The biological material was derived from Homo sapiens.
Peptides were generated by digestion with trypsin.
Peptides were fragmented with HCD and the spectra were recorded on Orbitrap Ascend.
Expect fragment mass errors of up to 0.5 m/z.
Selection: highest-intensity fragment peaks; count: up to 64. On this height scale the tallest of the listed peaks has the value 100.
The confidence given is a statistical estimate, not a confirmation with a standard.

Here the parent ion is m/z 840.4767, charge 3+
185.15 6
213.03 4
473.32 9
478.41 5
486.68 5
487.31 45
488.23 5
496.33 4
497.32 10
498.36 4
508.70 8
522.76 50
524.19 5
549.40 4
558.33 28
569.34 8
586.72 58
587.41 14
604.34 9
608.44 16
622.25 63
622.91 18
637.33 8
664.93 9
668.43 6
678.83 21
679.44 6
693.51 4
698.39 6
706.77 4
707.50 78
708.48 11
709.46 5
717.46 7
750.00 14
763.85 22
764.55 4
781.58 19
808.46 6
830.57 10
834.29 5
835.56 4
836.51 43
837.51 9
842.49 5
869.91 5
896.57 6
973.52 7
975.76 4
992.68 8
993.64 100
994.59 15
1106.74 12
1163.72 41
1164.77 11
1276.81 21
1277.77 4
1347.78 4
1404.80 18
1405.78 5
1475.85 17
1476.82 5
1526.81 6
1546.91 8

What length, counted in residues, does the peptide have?
Residue count: 24.

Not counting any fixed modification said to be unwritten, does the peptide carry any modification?
Reportable modification: yes; a heavy SILAC label on R1 and a heavy SILAC label on R24.

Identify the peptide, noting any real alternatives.
R(+10)DELLAQHAAGALGLPDLVAVLTR(+10)
Match confidence: almost certain, 99%

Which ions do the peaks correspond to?
185.15 y1, 487.31 b8²⁺, 496.33 a4, 497.32 y9²⁺, 522.76 b9²⁺, 524.19 b4, 558.33 b10²⁺, 569.34 y5, 586.72 b11²⁺, 622.25 b12²⁺, 637.33 b5, 668.43 y6, 678.83 b13²⁺, 707.50 b14²⁺, 763.85 b15²⁺, 781.58 y7, 808.46 a7, 836.51 b7, 837.51 b7 M+1, 842.49 y17²⁺, 869.91 b17²⁺, 896.57 y8, 973.52 b8, 993.64 y9, 994.59 y9 M+1, 1106.74 y10, 1163.72 y11, 1164.77 y11 M+1, 1276.81 y12, 1277.77 y12 M+1, 1347.78 y13, 1404.80 y14, 1405.78 y14 M+1, 1475.85 y15, 1476.82 y15 M+1, 1526.81 b15, 1546.91 y16

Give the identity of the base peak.
Ion y9 is the peak at m/z 993.64: the last 9 residues (PDLVAVLTR), charge 1+.

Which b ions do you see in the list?
b4, b5, b7, b8, b9, b10, b11, b12, b13, b14, b15 and b17.

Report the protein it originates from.
Epiplakin (EPPK1, P58107), residues 2673 to 2696.

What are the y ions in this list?
y1, y5, y6, y7, y8, y9, y10, y11, y12, y13, y14, y15, y16 and y17.